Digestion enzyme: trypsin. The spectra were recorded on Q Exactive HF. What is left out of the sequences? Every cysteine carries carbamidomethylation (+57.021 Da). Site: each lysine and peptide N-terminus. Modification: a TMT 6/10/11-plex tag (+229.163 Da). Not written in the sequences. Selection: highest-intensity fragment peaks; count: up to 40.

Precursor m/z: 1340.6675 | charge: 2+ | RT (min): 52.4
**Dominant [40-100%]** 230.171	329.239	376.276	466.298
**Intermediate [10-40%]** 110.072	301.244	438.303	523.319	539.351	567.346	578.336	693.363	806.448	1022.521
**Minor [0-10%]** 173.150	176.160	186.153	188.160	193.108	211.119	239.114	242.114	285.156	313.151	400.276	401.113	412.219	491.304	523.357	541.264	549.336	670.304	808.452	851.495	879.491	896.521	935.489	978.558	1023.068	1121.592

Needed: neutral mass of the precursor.
Using (m/z − 1.00728) × 2, the mass is 2679.320 Da.

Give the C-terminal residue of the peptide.
K (lysine).

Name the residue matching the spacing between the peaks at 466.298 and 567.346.
Spacing 101.048 -> threonine (T), residue mass 101.048.

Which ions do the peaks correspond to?
376.276 (y1); 491.304 (y2); 578.336 (y3); 693.363 (y4); 806.448 (y5); 935.489 (y6); 1022.521 (y7); 1121.592 (y8); 329.239 (b1); 466.298 (b2); 567.346 (b3); 808.452 (b6); 879.491 (b7); 978.558 (b8); 549.336 (b3-H2O); 301.244 (a1); 438.303 (a2); 539.351 (a3); 851.495 (a7); 211.119 (internal-HT-CO); 239.114 (internal-HT); 242.114 (internal-PSG); 313.151 (internal-PSGA); 412.219 (internal-PSGAV); 541.264 (internal-PSGAVE); 110.072 (H immonium); 230.171 (whole tag)

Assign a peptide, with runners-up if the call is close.
  VHTPSGAVEECYVSELDSDK (prob. 0.99)